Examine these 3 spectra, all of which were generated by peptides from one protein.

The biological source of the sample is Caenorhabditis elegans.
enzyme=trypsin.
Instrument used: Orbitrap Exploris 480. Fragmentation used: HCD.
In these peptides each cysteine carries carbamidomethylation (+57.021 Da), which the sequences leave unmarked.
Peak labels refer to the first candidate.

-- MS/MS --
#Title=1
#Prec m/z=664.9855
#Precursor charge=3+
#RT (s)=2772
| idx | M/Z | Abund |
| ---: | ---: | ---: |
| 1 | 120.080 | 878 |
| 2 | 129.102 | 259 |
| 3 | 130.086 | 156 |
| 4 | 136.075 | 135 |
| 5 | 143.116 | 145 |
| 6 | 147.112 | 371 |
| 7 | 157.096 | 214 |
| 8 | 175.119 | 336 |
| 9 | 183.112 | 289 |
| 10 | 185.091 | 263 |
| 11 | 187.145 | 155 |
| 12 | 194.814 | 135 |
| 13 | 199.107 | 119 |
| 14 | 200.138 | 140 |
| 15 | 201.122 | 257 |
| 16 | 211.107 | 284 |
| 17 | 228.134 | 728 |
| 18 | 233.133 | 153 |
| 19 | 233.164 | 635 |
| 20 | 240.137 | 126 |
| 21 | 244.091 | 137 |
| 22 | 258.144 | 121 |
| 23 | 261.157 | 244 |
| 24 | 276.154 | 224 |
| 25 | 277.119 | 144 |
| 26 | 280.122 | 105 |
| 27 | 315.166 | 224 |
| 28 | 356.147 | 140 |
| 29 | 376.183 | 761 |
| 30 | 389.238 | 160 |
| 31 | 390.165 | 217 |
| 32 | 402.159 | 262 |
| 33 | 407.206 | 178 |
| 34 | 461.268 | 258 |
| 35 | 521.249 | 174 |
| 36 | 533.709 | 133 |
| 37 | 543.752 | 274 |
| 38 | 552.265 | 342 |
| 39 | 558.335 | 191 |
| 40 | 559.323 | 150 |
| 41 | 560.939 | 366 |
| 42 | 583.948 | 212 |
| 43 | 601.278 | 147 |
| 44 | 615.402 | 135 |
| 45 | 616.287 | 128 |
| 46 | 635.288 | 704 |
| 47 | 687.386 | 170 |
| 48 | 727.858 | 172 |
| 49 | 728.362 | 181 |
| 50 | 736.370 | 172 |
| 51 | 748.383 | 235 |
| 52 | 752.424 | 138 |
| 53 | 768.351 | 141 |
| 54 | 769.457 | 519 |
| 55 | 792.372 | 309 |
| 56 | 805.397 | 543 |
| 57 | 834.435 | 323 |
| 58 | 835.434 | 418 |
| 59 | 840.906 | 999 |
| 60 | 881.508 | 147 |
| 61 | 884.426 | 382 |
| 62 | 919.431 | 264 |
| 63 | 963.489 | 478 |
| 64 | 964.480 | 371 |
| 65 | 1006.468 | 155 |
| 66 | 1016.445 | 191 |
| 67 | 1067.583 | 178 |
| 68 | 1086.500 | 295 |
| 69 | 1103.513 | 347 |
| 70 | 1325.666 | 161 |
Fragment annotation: y1 175.119 | y3 407.206 | y4 521.249 | y5 635.288 | y6 748.383 | y7 805.397 | y8 919.431 | y9 1006.468 | y10 1103.513 | y10^2 552.265 | b2 261.157 | b3 376.183 | y10-NH3 1086.500 | y10-NH3^2 543.752 | y11-NH3^2 601.278 | a2 233.164 | int(TGQD) 402.159 | imm(F) 120.080
Best hit: LFDITGQDPSNGLNNMTR
Conf.: 0.99

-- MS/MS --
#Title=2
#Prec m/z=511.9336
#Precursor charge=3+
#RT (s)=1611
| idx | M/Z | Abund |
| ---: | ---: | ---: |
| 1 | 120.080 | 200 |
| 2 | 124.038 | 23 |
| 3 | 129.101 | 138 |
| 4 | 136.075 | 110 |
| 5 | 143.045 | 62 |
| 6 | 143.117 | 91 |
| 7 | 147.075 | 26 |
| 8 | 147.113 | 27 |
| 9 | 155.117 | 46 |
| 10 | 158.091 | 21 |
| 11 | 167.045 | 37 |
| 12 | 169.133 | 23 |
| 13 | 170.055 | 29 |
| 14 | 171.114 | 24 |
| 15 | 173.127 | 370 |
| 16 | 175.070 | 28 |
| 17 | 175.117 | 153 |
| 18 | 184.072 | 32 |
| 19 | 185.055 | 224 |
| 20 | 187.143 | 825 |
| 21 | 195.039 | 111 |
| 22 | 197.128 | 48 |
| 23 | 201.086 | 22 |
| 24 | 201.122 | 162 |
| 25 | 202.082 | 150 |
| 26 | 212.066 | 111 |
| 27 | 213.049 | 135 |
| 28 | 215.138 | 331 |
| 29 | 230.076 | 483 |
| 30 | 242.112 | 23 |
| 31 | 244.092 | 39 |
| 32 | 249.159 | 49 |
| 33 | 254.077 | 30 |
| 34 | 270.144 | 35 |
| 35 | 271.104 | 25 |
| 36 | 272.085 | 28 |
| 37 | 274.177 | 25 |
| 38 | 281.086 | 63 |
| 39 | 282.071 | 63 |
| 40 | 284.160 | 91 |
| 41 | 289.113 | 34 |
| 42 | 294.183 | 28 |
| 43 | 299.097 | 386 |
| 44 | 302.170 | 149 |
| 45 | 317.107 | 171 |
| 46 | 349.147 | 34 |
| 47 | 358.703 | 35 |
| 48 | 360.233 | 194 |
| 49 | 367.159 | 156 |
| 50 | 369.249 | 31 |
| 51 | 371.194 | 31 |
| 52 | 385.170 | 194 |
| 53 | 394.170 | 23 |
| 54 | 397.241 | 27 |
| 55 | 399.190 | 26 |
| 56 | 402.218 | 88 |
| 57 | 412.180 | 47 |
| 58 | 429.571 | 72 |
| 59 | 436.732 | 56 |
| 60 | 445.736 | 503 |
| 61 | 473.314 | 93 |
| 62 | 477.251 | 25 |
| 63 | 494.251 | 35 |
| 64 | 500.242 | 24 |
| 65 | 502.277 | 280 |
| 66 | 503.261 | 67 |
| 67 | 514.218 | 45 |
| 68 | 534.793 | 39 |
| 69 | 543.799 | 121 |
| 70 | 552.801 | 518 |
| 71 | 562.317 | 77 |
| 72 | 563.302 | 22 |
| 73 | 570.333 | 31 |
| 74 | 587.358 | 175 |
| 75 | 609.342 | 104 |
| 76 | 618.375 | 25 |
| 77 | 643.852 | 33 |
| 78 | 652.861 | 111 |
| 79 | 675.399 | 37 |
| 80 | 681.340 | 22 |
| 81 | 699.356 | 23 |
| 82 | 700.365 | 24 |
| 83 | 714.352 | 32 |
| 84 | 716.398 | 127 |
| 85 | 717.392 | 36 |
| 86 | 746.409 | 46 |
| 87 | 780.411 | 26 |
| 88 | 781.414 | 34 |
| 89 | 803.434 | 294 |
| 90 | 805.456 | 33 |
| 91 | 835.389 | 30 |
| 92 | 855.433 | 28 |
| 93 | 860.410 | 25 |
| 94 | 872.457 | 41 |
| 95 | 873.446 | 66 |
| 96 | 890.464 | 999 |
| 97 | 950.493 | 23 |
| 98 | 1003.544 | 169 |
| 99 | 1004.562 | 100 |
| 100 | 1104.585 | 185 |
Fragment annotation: y1 175.117 | y3 360.233 | y4 473.314 | y5 587.358 | y5^2 294.183 | y6 716.398 | y6^2 358.703 | y7 803.434 | y7^2 402.218 | y8 890.464 | y8^2 445.736 | y9 1003.544 | y9^2 502.277 | y10 1104.585 | y10^2 552.801 | y11^2 609.342 | y12^2 652.861 | b2 230.076 | b3 317.107 | y1-NH3 158.091 | y5-NH3 570.333 | y8-H2O 872.457 | y8-NH3 873.446 | y8-H2O^2 436.732 | y10-H2O^2 543.799 | y12-H2O^2 643.852 | b2-H2O 212.066 | b2-NH3 213.049 | b3-H2O 299.097 | b4-H2O 412.180 | b5-NH3 514.218 | a2 202.082 | a3 289.113 | int(LG-CO) 143.117 | int(SS-CO) 147.075 | int(LG) 171.114 | int(SI-CO) 173.127 | int(SS) 175.070 | int(IT-CO) 187.143 | int(IT-H2O) 197.128 | int(SI) 201.122 | int(IT) 215.138 | int(EN) 244.092 | int(SIT-H2O) 284.160 | int(SIT) 302.170
Best hit: DNSITLSSENLGKR
Conf.: 0.99

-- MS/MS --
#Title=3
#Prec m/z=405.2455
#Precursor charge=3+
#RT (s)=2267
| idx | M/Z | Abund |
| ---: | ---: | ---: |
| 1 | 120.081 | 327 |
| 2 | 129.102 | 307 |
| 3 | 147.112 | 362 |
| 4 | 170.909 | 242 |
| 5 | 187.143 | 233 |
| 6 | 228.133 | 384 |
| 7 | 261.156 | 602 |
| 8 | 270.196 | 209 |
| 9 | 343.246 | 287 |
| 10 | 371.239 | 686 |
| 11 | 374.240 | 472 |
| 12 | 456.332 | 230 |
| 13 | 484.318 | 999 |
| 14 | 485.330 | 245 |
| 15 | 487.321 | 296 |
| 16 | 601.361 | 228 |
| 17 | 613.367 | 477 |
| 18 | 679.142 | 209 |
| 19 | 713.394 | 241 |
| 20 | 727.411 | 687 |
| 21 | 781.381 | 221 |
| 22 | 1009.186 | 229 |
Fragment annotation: y1 147.112 | y2 261.156 | y3 374.240 | y4 487.321 | y5 601.361 | b2 270.196 | b3 371.239 | b4 484.318 | b5 613.367 | b6 727.411 | y1-H2O 129.102 | y6-NH3 713.394 | a3 343.246 | a4 456.332 | int(NI) 228.133
Best hit: RLTLENIINK
Conf.: 0.99

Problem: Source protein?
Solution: Argonaute protein wago-1 (wago-1, Q21770).

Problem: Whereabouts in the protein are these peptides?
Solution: DNSITLSSENLGKR (207-220), LFDITGQDPSNGLNNMTR (327-344), RLTLENIINK (641-650).

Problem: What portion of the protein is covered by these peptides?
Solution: In residues: 42 of 945, or 4%.